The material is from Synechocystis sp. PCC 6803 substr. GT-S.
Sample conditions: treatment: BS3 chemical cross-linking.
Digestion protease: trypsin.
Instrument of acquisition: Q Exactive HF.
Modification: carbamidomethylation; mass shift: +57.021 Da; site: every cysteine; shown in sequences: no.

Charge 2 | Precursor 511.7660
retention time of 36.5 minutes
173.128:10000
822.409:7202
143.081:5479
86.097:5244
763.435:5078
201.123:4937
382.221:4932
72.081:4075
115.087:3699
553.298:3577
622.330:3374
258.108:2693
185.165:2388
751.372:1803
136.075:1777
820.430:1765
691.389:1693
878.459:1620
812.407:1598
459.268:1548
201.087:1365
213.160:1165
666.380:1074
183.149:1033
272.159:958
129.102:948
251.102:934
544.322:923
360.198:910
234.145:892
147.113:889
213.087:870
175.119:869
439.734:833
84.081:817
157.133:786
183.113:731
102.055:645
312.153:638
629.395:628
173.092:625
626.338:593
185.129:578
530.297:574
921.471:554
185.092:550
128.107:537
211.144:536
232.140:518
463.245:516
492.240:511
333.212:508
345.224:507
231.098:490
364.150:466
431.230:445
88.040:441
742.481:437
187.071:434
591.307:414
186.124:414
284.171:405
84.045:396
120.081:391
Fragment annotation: 175.119 [y1]; 232.140 [y2]; 360.198 [y3]; 459.268 [y4]; 622.330 [y5]; 751.372 [y6]; 822.409 [y7]; 201.123 [b2]; 272.159 [b3]; 183.113 [b2-H2O]; 173.128 [a2]; 157.133 [internal IA-CO]; 173.092 [internal AE-CO]; 185.129 [internal IA]; 201.087 [internal AE]; 364.150 [internal AEY]; 72.081 [immonium V]; 84.045 [immonium E-H2O]; 86.097 [immonium L/I]; 102.055 [immonium E]; 136.075 [immonium Y]
Assignment: SIAEYVQGR
Estimated confidence: 0.99
PTMs: none
Chemical formula: C44H71N13O15
Monoisotopic mass: 1021.5193 Da
Backbone bonds with an ion: 7 of 8
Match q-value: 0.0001
Protein: Succinate dehydrogenase flavoprotein subunit (frdA, P73479)
Protein positions: 408-416
Organism: Synechocystis sp.
Measured neutral mass: 1021.517 Da
Apparently also in the isolation window: AADPIGYVSK, charge 2, m/z 510.77; its peaks: 143.081 [b2]; 147.113 [y1]; 234.145 [y2]; 258.108 [b3]; 333.212 [y3]; 553.298 [y5]; 666.380 [y6]; 763.435 [y7]; 878.459 [y8]